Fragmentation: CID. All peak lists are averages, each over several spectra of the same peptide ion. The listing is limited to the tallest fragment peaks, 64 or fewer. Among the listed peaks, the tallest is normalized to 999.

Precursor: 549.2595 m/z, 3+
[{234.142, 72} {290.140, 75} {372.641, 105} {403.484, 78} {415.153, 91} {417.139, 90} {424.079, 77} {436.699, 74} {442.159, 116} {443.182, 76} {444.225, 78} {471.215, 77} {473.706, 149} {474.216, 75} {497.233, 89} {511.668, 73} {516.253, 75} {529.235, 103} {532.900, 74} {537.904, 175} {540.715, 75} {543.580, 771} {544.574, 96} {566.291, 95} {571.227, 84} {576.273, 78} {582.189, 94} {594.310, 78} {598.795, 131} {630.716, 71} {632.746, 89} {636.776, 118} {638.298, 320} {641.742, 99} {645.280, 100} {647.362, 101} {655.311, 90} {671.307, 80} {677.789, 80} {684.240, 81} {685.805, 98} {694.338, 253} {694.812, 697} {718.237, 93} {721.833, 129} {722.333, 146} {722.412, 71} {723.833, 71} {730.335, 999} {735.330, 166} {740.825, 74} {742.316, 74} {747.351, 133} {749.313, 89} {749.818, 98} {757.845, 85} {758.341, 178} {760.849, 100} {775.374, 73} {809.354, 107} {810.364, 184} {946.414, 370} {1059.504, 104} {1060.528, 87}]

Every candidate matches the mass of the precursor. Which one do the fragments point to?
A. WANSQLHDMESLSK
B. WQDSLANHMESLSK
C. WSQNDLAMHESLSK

Option A. Matched b and y fragment ions: 8 for A, 3 for B and 3 for C.

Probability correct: 99%
Annotated peaks: 730.335 is y13^2, 543.580 is parent-17^3, 694.812 is y12^2, 946.414 is y8, 694.338 is y6, 473.706 is y8^2, 722.333 is y13-17^2 iso1, 721.833 is y13-17^2, 442.159 is b4-17, 809.354 is y7, 1059.504 is y9, 641.742 is b11-17^2, 685.805 is y12-18^2, 234.142 is y2